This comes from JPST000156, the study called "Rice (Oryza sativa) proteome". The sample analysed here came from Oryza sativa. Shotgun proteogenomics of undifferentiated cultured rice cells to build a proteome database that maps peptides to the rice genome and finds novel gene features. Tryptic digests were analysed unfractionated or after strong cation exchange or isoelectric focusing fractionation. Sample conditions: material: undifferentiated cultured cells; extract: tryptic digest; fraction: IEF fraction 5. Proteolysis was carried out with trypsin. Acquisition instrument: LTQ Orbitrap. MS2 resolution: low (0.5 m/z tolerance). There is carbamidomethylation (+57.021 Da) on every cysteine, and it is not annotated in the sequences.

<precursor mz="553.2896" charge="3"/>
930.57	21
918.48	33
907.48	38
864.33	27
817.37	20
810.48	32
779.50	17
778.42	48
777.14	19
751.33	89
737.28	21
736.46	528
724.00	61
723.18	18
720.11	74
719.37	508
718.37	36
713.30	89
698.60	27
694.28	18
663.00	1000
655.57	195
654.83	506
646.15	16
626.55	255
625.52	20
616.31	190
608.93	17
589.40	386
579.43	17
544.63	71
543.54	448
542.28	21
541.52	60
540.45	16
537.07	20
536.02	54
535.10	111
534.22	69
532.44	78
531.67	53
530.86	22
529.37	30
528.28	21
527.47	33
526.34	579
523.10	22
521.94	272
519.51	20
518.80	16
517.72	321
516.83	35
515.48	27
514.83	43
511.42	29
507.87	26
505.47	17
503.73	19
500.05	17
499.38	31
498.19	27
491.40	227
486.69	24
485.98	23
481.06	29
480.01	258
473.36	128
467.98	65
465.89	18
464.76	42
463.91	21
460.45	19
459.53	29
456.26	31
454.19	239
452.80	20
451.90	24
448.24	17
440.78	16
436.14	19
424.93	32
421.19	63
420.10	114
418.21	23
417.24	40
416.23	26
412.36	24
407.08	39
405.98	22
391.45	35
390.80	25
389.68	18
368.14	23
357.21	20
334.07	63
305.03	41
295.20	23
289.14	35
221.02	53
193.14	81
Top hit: GYLFNRPPPPAGESR (firm)
Modified residues: none
Molecular formula: C75H112N22O21
Calculated mass: 1656.8372 Da
Explained intensity: 38%
Source protein: Os09g0487500 protein (Os09g0487500, Q0J0R1)
Location: 46-60
Protein's organism: Oryza sativa
Neutral mass: 1656.847 Da
Marked peaks: y6 at 616.31, y7 +P at 713.30, y8 +P at 810.48, y9 +P at 907.48, y9(2+) at 454.19, y11(2+) +NR at 589.40, y12(2+) +F at 663.00, y13(2+) +L at 719.37, y13(3+) at 480.01, b2 +GY at 221.02, b3 +L at 334.07, b6 +FNR at 751.33, b8(2+) +PP at 473.36, b9(2+) +P at 521.94, a2 at 193.14